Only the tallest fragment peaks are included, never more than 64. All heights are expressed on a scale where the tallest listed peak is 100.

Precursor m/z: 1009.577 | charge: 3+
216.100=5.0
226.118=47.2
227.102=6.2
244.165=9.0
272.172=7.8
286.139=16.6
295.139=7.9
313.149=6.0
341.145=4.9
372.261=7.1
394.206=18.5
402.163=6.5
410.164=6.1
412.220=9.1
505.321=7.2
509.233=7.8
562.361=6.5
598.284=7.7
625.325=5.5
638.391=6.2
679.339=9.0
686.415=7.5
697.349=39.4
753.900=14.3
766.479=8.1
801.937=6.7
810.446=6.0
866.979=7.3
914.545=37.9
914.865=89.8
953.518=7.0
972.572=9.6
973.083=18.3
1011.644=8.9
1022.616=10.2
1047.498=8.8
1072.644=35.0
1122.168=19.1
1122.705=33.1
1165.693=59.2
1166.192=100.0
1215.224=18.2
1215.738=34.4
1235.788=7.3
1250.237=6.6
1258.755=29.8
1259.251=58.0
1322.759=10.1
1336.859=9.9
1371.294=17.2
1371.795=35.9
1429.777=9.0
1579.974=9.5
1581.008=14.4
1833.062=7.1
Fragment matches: [(244.165, "y2"), (372.261, "y3"), (686.415, "y6"), (505.321, "y9 2+"), (1122.705, "y10"), (1235.788, "y11"), (1336.859, "y12"), (1579.974, "y15"), (972.572, "y19 2+"), (1072.644, "y21 2+"), (1122.168, "y22 2+"), (1165.693, "y23 2+"), (1215.224, "y24 2+"), (1258.755, "y25 2+"), (1322.759, "y26 2+"), (1371.294, "y27 2+"), (286.139, "b3"), (598.284, "b6"), (697.349, "b7"), (1250.237, "y25-NH3 2+"), (679.339, "b7-H2O"), (295.139, "internal-PQS-H2O"), (313.149, "internal-PQS"), (341.145, "internal-DPQ"), (412.220, "internal-PQSV"), (1166.192, "y23 2+ iso1"), (1259.251, "y25 2+ iso1"), (1371.795, "y27 2+ iso1")]
Interpretation: GLDPQSVSVTVIGGHSGVTIIPLLSQVKPK (near certain)
Calculated mass: 3025.7176 Da; Explained intensity: 59%; Bond coverage: 16 of 29; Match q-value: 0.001

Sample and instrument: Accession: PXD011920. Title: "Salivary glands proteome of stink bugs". Sample details: material: salivary glands (mature females); extract: soluble protein, trypsin digest. The digestion used trypsin. The instrument used was Q Exactive Plus.